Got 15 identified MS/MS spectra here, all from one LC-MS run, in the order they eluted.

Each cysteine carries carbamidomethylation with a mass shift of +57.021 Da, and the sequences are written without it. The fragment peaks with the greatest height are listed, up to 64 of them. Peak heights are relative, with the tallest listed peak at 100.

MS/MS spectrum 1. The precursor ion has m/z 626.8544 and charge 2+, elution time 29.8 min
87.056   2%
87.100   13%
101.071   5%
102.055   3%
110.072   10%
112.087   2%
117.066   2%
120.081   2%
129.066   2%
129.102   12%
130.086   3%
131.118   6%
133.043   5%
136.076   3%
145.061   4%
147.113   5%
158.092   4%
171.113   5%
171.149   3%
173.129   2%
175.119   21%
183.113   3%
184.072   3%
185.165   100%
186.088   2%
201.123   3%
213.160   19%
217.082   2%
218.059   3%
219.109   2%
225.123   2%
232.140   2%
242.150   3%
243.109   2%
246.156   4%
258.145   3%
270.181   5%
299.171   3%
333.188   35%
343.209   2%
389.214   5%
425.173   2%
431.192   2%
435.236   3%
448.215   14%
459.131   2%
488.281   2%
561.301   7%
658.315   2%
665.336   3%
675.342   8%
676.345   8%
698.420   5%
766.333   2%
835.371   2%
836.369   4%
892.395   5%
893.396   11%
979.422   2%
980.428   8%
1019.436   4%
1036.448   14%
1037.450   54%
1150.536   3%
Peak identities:
y1 +K	147.113
y3 +NQ	389.214
y4 +V	488.281
y6 +PL	698.420
b2 +IQ	242.150
b3 +G	299.171
y1-18	129.102
y1-17	130.086
y2-17	258.145
b2-17	225.123
imm. N	87.056
imm. Q	101.071
Sequence: IQGANAPLVNQK [90%]
Modifications: none | Matched intensity: 11%

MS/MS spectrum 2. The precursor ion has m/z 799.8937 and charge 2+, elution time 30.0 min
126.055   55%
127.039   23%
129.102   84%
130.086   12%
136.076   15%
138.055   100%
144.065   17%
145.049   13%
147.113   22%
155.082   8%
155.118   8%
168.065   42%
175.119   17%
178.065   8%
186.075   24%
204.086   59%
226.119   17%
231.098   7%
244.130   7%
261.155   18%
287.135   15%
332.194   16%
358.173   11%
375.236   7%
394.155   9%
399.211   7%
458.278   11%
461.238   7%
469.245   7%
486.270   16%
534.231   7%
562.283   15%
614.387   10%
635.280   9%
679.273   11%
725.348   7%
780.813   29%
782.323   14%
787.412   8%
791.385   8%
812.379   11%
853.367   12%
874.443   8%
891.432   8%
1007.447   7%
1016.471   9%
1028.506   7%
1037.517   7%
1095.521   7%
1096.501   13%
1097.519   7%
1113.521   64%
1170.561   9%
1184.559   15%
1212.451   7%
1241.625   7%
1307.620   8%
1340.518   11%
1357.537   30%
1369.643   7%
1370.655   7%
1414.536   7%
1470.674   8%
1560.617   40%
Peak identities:
y1 +K	147.113
y2 +N	261.155
y3 +A	332.194
y4 +E	461.238
y5 +T	562.283
y6 +Y	725.348
y7 +S	812.379
y9 +GF	1016.471
y10 +P	1113.521
y11 +A	1184.559
y13 +GQ	1369.643
y14 +T	1470.674
b5	486.270
b8 +PGF	787.412
b9 +S	874.443
b10 +Y	1037.517
y1-18	129.102
y1-17	130.086
y2-17	244.130
y10-18	1095.521
y10-17	1096.501
b5-17	469.245
parent-17(2+)	791.385
internal APG	226.119
internal TGQ	287.135
internal TGQA	358.173
imm. Y	136.076
y13 13C	1370.655
Sequence: KTGQAPGFSYTEANK [99%]
Modifications: none | Matched intensity: 40%

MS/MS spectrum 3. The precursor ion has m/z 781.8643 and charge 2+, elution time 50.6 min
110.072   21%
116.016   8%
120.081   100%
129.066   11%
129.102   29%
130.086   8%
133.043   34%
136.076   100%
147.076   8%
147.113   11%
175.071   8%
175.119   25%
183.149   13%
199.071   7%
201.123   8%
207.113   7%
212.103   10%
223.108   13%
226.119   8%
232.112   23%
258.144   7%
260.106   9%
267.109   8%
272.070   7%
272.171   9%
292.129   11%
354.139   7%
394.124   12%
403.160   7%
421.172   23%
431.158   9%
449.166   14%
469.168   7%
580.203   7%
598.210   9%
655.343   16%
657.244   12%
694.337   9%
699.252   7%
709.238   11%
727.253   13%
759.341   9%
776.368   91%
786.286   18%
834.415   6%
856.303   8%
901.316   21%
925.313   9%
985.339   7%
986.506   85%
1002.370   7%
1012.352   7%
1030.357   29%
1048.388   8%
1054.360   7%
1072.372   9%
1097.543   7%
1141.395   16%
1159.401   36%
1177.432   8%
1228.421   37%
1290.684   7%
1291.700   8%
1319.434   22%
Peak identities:
y1 +R	175.119
y6	776.368
y8 +PI	986.506
b2 +[Gln->pyro-Glu]-QS	199.071
b4 +SY	449.166
y6-17	759.341
y9-17	1097.543
b4-18	431.158
a4	421.172
internal SS-28	147.076
internal SS	175.071
internal PN	212.103
internal QP	226.119
internal YQ	292.129
imm. F	120.081
imm. Y	136.076
Sequence: [Gln->pyro-Glu]-QSSYQPIPNFQDR [90%]
Modifications: cyclisation to pyroglutamate on the N-terminus | Matched intensity: 46%

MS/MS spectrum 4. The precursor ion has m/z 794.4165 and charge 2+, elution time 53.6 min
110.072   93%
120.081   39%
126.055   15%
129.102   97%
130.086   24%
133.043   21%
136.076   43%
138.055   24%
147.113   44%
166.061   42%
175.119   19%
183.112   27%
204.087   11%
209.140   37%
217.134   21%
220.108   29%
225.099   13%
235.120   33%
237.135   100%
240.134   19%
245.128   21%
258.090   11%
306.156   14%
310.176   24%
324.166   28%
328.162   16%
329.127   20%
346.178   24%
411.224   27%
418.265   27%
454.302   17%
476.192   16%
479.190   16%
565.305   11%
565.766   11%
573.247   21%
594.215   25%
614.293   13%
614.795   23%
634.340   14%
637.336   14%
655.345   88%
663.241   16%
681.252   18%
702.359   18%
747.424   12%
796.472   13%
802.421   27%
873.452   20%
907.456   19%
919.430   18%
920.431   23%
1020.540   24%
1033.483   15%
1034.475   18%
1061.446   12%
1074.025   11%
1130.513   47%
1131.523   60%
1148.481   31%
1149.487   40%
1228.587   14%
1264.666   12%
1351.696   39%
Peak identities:
y1 +K	147.113
y4 +GTL	418.265
y6 +TD	634.340
y7 +L	747.424
y8 +C	907.456
y9 +I	1020.540
y11 +MI	1264.666
y12 +S	1351.696
b2 +VH	237.135
b3 +S	324.166
b11(2+)	614.293
y1-18	129.102
y1-17	130.086
b3-18	306.156
a2	209.140
imm. H	110.072
imm. C(cam)	133.043
Sequence: VHSMIICLTDGTLK [99%]
Modifications: only the fixed ones | Matched intensity: 36%

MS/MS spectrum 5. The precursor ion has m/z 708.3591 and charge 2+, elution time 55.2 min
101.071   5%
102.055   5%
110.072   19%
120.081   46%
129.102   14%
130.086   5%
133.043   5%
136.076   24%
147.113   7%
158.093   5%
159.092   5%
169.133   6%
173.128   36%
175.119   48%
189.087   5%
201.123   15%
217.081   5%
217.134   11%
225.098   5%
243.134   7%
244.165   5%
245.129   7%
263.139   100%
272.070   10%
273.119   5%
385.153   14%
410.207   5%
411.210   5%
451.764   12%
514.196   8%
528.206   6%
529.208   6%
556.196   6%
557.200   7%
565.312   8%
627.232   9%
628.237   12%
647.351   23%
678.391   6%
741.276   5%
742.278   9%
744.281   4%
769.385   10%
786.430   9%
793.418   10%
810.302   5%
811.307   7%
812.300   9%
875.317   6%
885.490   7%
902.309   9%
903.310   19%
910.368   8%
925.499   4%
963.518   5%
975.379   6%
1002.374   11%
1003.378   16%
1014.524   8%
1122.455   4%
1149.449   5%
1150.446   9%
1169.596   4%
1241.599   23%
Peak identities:
y1 +R	175.119
y5	647.351
y7(2+) +VR	451.764
b2 +[Gln->pyro-Glu]-QC	272.070
b3 +L	385.153
b4 +E	514.196
b10	1241.599
y1-17	158.093
y2-17	273.119
y6-17	786.430
y7-17	885.490
imm. Q	101.071
imm. E	102.055
imm. F	120.081
imm. C(cam)	133.043
Sequence: [Gln->pyro-Glu]-QCLEVRPFIDR [99%]
Modifications: cyclisation to pyroglutamate on the N-terminus | Matched intensity: 30%

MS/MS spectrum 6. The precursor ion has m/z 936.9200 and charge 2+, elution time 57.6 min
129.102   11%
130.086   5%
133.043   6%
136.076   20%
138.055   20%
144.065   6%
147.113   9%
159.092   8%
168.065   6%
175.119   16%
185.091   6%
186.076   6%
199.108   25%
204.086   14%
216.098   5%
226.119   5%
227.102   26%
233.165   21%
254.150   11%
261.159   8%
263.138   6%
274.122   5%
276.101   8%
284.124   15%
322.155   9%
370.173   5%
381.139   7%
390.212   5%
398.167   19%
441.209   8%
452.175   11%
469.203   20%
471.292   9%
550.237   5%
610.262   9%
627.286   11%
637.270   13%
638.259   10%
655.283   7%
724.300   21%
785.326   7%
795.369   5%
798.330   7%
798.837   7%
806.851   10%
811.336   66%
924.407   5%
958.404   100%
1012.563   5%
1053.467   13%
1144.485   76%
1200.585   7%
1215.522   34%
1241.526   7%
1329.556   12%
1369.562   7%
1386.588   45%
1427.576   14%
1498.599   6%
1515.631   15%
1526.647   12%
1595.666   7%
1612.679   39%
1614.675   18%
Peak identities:
y1 +R	175.119
y3 +SQ	390.212
y4 +C	550.237
y5 +S	637.270
y6 +S	724.300
y7 +S	811.336
y8 +F	958.404
y9 +W	1144.485
y10 +A	1215.522
y11 +N	1329.556
y12 +G	1386.588
y13 +E	1515.631
y14 +P	1612.679
y14(2+)	806.851
b2 +FL	261.159
y12-17	1369.562
y13-17	1498.599
y14-17	1595.666
y14-17(2+)	798.330
a2	233.165
internal PE-28	199.108
internal SQ	216.098
internal PE	227.102
internal PEG	284.124
internal PEGN	398.167
internal PEGNA	469.203
internal PEGNAW	655.283
imm. C(cam)	133.043
imm. W	159.092
y14-17(2+) 13C	798.837
Sequence: FLPEGNAWFSSSCSQR [99%]
Modifications: only the fixed ones | Matched intensity: 68%

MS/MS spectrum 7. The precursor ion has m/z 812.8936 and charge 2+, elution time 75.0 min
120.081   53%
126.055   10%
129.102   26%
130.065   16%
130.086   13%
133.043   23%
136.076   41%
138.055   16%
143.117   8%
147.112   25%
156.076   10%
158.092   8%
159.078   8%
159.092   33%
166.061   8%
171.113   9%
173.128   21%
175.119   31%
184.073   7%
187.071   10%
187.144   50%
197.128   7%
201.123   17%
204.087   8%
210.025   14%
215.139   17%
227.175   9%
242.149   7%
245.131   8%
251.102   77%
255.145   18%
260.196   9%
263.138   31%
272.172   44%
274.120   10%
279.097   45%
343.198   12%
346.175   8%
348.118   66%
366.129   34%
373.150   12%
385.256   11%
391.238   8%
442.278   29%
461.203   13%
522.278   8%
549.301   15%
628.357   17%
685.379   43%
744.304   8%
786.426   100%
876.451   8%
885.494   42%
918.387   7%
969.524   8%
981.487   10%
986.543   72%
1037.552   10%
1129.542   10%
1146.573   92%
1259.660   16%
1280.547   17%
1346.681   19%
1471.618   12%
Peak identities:
y1 +R	175.119
y2 +P	272.172
y3 +L	385.256
y4 +G	442.278
y5 +W	628.357
y6 +G	685.379
y7 +T	786.426
y8 +V	885.494
y9 +T	986.543
y10 +C	1146.573
y11 +L	1259.660
y12 +S	1346.681
b2 +DY	279.097
b3 +S	366.129
y1-17	158.092
y2-17	255.145
y9-17	969.524
y10-17	1129.542
b3-18	348.118
b4-18	461.203
a2	251.102
internal GL-28	143.117
internal TG	159.078
internal GL	171.113
internal SL-28	173.128
internal SL	201.123
internal LC	274.120
imm. C(cam)	133.043
imm. Y	136.076
imm. W	159.092
Sequence: DYSLCTVTGWGLPR [99%]
Modifications: only the fixed ones | Matched intensity: 66%

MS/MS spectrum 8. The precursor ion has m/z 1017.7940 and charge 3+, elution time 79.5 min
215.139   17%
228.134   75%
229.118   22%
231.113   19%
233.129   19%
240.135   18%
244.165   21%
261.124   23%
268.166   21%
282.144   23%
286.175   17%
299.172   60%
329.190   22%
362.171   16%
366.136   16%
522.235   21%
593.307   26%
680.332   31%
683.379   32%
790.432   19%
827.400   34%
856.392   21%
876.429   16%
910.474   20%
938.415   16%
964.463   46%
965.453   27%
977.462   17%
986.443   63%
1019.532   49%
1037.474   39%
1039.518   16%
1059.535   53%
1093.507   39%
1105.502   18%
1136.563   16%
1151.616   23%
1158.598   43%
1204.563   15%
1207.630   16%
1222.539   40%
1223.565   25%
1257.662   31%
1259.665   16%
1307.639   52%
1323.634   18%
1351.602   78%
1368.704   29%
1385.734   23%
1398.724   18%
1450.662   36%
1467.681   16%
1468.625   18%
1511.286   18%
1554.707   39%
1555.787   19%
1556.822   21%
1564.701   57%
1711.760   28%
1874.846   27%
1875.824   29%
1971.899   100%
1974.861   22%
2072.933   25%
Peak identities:
y3 +GPR	329.190
y5 +TY	593.307
y6 +S	680.332
y7 +F	827.400
y8 +H	964.463
y9 +E	1093.507
y10 +E	1222.539
y11 +E	1351.602
y12 +V	1450.662
y13 +N	1564.701
y14 +F	1711.760
y14(2+)	856.392
y15 +Y	1874.846
y16 +P	1971.899
y16(2+)	986.443
y17 +T	2072.933
b2 +NL	228.134
b3 +A	299.172
b3-17	282.144
internal IT	215.139
internal VE	229.118
internal PY-28	233.129
internal PY	261.124
internal TPY	362.171
internal PYFN	522.235
Sequence: NLASDDSYITPYFNVEEEHFSTYGPR [99%]
Modifications: none | Matched intensity: 50%

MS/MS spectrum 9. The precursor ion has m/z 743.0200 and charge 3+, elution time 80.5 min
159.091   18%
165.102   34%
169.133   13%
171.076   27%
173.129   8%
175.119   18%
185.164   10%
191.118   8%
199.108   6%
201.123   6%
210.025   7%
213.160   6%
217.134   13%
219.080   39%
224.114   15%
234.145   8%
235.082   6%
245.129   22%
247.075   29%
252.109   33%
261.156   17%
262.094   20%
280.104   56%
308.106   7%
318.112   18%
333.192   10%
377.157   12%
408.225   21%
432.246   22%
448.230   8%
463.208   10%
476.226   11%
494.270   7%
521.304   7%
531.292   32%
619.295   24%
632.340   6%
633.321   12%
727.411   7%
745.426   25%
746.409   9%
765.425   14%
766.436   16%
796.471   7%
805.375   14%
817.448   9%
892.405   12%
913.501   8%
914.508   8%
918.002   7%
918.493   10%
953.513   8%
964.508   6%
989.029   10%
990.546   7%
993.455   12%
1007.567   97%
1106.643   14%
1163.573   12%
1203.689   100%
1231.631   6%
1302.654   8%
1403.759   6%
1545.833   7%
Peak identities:
y1 +R	175.119
y4 +GCA	463.208
y6 +GV	619.295
y7 +W	805.375
y8 +S	892.405
y9 +T	993.455
y11 +GI	1163.573
imm. W	159.091
Sequence: DSAENSYVVVGITSWGVGCAR [90%]
Modifications: only the fixed ones | Matched intensity: 11%

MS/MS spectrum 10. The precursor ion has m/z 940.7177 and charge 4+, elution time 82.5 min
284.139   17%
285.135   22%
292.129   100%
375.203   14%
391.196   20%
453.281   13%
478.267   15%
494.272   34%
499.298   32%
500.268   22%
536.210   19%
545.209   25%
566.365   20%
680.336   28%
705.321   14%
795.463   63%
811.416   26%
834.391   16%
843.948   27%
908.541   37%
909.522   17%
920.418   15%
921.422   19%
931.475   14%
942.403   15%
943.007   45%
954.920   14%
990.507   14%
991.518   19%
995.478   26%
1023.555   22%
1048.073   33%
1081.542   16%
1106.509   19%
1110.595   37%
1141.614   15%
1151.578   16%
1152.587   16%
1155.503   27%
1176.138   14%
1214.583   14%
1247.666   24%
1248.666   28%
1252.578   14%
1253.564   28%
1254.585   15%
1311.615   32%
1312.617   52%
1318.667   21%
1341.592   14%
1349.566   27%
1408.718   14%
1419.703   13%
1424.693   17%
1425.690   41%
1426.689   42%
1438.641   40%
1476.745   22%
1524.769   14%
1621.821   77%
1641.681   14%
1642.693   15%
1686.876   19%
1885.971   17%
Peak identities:
y4	499.298
y8	908.541
y9 +D	1023.555
y10 +S	1110.595
y11 +H	1247.666
y12 +A	1318.667
y14 +GT	1476.745
y16 +PI	1686.876
y16(2+)	843.948
y18(2+) +PT	943.007
y20(2+) +PL	1048.073
y23(2+) +AGK	1176.138
b3 +SGF	292.129
b4 +V	391.196
b26(2+)	1426.689
internal YDWA	536.210
y11 13C	1248.666
Sequence: SGFVFDYEYDWAGKPLPTPIGTAHSDLPAQPQVR [90%]
Modifications: none | Matched intensity: 34%

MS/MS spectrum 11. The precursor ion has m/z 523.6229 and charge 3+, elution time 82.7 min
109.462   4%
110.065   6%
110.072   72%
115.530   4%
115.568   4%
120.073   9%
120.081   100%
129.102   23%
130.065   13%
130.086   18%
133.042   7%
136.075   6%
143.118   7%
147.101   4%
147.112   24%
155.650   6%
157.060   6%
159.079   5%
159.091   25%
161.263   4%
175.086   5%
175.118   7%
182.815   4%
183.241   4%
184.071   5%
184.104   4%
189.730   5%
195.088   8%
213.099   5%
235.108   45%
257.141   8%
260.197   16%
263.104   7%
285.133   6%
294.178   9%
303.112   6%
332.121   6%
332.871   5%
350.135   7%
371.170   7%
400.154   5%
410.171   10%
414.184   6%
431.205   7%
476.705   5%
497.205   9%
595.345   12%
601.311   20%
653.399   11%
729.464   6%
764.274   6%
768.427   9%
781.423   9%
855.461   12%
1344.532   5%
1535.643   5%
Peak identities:
y1 +K	147.112
y2 +L	260.197
y5 +FFV	653.399
y6 +D	768.427
y7 +S	855.461
b4	431.205
b6 +IG	601.311
y1-18	129.102
y1-17	130.086
b4-17	414.184
internal NGM	303.112
internal SDF-18	332.121
internal SDF	350.135
internal DFF	410.171
internal SDFF	497.205
imm. F	120.081
Sequence: KNGMIGLSDFFVLK [99%]
Modifications: none | Matched intensity: 44%

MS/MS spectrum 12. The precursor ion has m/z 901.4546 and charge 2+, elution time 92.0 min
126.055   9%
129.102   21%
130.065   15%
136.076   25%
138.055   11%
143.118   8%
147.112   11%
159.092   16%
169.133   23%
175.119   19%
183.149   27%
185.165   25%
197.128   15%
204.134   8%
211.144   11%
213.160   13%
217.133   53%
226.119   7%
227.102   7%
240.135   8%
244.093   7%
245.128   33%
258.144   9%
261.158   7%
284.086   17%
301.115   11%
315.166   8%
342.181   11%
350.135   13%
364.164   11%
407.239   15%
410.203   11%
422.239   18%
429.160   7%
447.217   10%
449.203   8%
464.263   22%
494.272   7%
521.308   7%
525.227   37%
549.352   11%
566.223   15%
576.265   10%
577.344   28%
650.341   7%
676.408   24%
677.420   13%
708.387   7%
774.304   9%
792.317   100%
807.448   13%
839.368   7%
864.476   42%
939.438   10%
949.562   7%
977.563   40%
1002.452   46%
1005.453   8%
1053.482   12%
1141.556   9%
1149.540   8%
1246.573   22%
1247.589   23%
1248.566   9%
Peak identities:
y1 +K	147.112
y3 +FQ	422.239
y4 +V	521.308
y9	1141.556
b2 +LV	213.160
y1-18	129.102
y2-17	258.144
a2	185.165
Sequence: LVSDFVDQTFEVFQK [90%]
Modifications: none | Matched intensity: 10%

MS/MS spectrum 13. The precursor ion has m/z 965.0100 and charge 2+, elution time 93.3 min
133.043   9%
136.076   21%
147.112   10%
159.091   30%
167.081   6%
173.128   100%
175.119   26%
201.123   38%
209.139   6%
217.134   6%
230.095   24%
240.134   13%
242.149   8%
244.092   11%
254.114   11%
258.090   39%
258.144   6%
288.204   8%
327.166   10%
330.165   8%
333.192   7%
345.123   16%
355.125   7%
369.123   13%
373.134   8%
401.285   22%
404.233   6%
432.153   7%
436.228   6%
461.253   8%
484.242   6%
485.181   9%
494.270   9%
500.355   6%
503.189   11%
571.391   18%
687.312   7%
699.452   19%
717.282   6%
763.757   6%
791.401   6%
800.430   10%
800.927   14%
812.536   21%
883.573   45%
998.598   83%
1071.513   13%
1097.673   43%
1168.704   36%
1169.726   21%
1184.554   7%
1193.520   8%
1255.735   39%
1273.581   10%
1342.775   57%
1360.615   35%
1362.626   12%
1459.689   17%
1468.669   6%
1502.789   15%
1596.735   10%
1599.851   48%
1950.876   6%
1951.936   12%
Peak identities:
y1 +R	175.119
y2 +I	288.204
y3 +L	401.285
y4 +V	500.355
y5 +A	571.391
y6 +Q	699.452
y7 +L	812.536
y8 +A	883.573
y9 +D	998.598
y10 +V	1097.673
y11 +A	1168.704
y12 +S	1255.735
y13 +S	1342.775
y14 +C	1502.789
y15 +P	1599.851
y15(2+)	800.430
b2 +SL	201.123
b3 +E	330.165
a2	173.128
internal PC-28	230.095
internal SAV-18	240.134
internal LQ	242.149
internal PC	258.090
internal SAV	258.144
internal PCS	345.123
internal PCSS	432.153
internal PCSSA	503.189
imm. C(cam)	133.043
y15(2+) 13C	800.927
Sequence: SLEPCSSAVDALQAVLIR [99%]
Modifications: only the fixed ones | Matched intensity: 68%

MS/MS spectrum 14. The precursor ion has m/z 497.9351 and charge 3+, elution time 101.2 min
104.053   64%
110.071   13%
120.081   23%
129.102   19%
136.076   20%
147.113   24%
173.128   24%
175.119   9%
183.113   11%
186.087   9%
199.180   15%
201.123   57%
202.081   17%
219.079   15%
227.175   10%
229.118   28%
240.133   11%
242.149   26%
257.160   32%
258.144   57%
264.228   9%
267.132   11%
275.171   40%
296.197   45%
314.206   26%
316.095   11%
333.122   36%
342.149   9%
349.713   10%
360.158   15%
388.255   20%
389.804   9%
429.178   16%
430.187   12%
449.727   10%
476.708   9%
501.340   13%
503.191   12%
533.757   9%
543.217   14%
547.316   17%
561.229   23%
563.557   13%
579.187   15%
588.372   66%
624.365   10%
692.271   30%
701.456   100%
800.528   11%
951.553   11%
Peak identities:
y1 +K	147.113
y2 +Q	275.171
y3 +I	388.255
y4 +L	501.340
y5 +S	588.372
y6 +L	701.456
y7 +V	800.528
b2 +LD	229.118
b3 +M	360.158
b5 +SN	561.229
b6 +M	692.271
y1-18	129.102
y2-18	257.160
y2-17	258.144
b3-18	342.149
b4-18	429.178
b5-18	543.217
a2	201.123
internal LI-28	199.180
internal SN	202.081
internal MS	219.079
internal LI	227.175
internal IQ	242.149
internal LSL-18	296.197
internal LSL	314.206
internal MSN	333.122
imm. M	104.053
Sequence: LDMSNMVLSLIQK [99%]
Modifications: none | Matched intensity: 74%

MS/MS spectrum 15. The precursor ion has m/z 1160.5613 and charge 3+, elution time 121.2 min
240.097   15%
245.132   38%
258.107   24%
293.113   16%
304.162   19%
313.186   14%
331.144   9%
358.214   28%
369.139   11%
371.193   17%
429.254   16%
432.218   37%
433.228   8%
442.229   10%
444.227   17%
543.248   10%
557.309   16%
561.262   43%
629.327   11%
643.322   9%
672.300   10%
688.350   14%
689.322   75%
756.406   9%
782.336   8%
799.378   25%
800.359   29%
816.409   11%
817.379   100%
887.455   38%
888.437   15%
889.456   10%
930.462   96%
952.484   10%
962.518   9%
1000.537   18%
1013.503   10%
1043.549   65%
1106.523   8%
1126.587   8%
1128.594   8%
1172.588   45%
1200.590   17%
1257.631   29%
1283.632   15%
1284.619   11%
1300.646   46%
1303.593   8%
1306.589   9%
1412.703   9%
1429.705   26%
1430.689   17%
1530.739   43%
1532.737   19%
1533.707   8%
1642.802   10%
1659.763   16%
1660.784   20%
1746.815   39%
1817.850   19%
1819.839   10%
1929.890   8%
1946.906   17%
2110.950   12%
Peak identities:
y2 +ER	304.162
y3 +Q	432.218
y4 +E	561.262
y5 +Q	689.322
y6 +Q	817.379
y7 +L	930.462
y8 +L	1043.549
y9 +E	1172.588
y10 +Q	1300.646
y11 +E	1429.705
y12 +T	1530.739
y13 +E	1659.763
y14 +S	1746.815
y15 +A	1817.850
y16 +E	1946.906
b2 +MI	245.132
b3 +I	358.214
b4 +A	429.254
b5 +Q	557.309
b6 +M	688.350
b7 +Q	816.409
b8 +A	887.455
b9 +L	1000.537
b10 +Q	1128.594
b11 +E	1257.631
y4-18	543.248
y5-17	672.300
y6-17	800.359
y10-17	1283.632
b7-17	799.378
internal QE-18	240.097
internal QE	258.107
internal YE	293.113
internal IAQ	313.186
internal AQM	331.144
internal LQE	371.193
internal ALQE	442.229
internal IAQM	444.227
Sequence: MIIAQMQALQELYEASETEQELLQQEQER [99%]
Modifications: none | Matched intensity: 80%

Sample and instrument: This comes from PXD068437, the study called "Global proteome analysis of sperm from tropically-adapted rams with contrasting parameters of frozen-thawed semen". The sample material stems from Ovis aries. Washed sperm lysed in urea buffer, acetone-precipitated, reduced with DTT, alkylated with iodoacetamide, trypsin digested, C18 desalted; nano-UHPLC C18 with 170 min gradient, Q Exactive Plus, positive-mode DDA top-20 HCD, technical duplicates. Recorded for this sample: strain: hair sheep. The proteins underwent trypsin digestion. Instrument: Q Exactive Plus.